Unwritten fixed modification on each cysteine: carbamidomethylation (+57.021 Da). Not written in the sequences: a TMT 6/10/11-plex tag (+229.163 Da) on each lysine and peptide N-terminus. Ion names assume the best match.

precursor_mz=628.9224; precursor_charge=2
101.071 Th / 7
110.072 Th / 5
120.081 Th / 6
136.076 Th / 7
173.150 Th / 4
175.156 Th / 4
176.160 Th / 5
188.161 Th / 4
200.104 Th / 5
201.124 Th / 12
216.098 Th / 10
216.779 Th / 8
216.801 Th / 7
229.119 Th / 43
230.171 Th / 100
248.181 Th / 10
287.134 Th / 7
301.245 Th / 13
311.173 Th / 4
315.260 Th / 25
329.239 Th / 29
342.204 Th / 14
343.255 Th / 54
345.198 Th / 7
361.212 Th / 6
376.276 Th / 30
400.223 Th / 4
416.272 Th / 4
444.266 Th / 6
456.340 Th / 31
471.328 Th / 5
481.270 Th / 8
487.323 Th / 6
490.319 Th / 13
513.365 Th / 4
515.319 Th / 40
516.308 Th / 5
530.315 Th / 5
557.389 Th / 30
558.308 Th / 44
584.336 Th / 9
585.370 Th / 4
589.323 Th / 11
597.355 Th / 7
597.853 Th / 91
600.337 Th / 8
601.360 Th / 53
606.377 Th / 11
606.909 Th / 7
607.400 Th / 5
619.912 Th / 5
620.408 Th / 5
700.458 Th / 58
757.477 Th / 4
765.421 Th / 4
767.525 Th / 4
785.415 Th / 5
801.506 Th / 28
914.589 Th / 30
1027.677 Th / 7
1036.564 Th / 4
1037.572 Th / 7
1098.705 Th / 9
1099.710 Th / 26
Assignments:
m/z 376.28: y1 +K
m/z 490.32: y2 +N
m/z 700.46: y4 +PL
m/z 801.51: y5 +T
m/z 914.59: y6 +I
m/z 343.26: b1 +I
m/z 456.34: b2 +I
m/z 557.39: b3 +T
m/z 767.53: b5 +PL
m/z 315.26: a1
m/z 619.91: precursor-H2O²⁺
m/z 620.41: precursor-NH3²⁺
m/z 230.17: whole tag
Top candidate: IITPLNK
Confidence: 99%
Alternatives: nothing close
Formula: C53[13C]8H107N11[15N]2O14
Error: +2.6 ppm
Protein's organism: Rattus norvegicus
Observed mass: 1255.830 Da

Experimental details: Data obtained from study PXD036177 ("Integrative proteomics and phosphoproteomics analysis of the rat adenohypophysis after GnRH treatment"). Sample origin: Rattus norvegicus. The sample: material: adenohypophysis; multiplexed conditions: negative control and GnRH (gonadorelin) treated. Proteins were cut into peptides with trypsin. MS instrument: Q Exactive HF | fragmentation: HCD.